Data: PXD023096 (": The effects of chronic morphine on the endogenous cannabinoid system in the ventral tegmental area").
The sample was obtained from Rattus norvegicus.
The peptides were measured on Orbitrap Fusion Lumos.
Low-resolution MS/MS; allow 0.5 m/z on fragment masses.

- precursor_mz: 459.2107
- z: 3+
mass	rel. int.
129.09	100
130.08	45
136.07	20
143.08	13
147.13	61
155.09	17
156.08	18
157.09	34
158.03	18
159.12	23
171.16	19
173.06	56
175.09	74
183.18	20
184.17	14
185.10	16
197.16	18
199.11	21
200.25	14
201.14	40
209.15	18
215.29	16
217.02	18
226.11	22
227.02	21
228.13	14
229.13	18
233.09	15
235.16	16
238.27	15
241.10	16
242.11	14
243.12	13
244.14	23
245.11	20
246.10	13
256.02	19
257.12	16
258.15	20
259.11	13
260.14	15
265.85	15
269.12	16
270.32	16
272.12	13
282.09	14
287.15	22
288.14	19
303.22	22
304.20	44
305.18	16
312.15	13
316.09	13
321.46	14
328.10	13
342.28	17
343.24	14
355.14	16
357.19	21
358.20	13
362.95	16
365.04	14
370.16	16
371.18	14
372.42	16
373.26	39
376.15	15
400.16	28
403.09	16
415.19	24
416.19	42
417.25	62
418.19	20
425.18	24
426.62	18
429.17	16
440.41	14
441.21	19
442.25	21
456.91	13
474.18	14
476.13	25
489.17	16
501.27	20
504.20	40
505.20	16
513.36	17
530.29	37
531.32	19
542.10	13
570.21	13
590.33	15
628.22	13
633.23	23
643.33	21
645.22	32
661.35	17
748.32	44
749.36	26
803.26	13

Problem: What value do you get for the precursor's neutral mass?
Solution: 1374.610 Da; that is (m/z − 1.00728) times 3.

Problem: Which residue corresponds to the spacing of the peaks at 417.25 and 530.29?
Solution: The spacing comes out at 113.04. That corresponds to leucine or isoleucine (L/I), residue mass 113.08.

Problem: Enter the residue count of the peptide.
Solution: Its length is 10 residues.

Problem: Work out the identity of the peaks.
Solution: y1 +R at 175.09, y2 +K at 303.22, y3 +N at 417.25, y4 +L at 530.29, y5 +D at 645.22, b2 +RF at 304.20, y1-H2O at 157.09, b2-NH3 at 287.15, b3-H3PO4 at 373.26, b4-H3PO4 at 504.20, b5-H3PO4 at 633.23, b6-H3PO4 at 748.32, a1 at 129.09, y3 13C at 418.19, b4-H3PO4 13C at 505.20, b6-H3PO4 13C at 749.36

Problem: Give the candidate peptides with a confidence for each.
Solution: RFS[Phospho]MEDLNKR
Confidence: 0.99

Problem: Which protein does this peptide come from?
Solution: Cyclin-dependent kinase 18 (Cdk18, O35832), residues 64 to 73.

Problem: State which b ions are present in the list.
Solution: b2.

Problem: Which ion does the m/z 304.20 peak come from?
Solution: The signal at m/z 304.20 is annotated b2: the first 2 residues (RF), charge 1+.

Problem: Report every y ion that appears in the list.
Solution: y1, y2, y3, y4 and y5.